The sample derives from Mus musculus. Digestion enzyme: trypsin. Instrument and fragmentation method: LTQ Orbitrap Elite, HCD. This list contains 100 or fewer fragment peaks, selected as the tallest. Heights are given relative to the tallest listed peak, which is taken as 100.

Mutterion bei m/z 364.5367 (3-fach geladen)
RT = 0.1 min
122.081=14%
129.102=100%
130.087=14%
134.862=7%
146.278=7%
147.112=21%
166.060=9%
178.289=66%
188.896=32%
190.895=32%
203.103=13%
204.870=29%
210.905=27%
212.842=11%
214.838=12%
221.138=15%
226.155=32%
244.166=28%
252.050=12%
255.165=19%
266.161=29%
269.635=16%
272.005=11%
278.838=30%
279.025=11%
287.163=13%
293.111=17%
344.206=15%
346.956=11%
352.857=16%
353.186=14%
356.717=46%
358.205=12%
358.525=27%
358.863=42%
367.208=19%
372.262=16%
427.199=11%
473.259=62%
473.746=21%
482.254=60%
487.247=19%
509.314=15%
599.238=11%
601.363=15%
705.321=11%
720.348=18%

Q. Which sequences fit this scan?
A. {"KTESHHKPK": "99%"}

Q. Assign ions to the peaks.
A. 129.10 (y1-H2O), 130.09 (y1-NH3), 147.11 (y1), 226.16 (y2-H2O), 244.17 (y2), 255.17 (y4++), 358.21 (y6-H2O++), 358.86 (precursor-NH3+++), 367.21 (y6++), 372.26 (y3), 473.75 (y8-NH3++), 482.25 (y8++), 509.31 (y4), 720.35 (b6)

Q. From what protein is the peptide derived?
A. Histone H2A type 1-F (Hist1h2af, Q8CGP5), residues 120 to 128; number of other genes with the same peptide: 1.

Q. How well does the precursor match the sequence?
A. Against the calculated m/z of 364.5367, the error is -0.1 ppm.

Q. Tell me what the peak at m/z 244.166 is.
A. The signal at m/z 244.166 corresponds to y2, namely the last 2 residues (PK), charge 1+.

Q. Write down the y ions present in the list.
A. y1, y2, y3, y4, y6 and y8.